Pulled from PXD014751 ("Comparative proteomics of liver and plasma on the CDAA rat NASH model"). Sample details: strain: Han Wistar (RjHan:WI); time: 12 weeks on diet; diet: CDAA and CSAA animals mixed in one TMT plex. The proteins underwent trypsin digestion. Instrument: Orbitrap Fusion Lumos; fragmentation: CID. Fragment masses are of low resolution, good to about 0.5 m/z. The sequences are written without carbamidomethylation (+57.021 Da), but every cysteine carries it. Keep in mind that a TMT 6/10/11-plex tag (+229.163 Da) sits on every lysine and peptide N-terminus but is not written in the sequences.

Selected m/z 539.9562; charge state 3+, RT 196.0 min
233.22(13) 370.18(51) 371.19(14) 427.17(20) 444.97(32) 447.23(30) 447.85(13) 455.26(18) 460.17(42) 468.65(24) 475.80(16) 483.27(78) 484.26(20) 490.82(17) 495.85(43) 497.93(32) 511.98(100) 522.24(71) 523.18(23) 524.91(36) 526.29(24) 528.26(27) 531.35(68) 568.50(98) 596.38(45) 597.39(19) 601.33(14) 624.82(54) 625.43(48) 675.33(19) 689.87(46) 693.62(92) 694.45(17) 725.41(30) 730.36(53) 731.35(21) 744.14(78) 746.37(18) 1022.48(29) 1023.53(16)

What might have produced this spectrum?
EIEEYELLHTL [0.99]

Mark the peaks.
ion	m/z
b6 2+	511.98
b7 2+	568.50
b9 2+	693.62
y4	483.27
b10 2+	744.14
b8 2+	624.82
b4	730.36
y3	370.18
y5	596.38
y7 2+	444.97
y6	725.41
b5 2+	447.23
b6	1022.48
b4 iso1	731.35
y4 iso1	484.26
y5 iso1	597.39
b6 iso1	1023.53
y3 iso1	371.19
b3	601.33
y2	233.22

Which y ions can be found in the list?
y2, y3, y4, y5, y6 and y7.

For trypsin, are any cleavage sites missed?
No site was missed.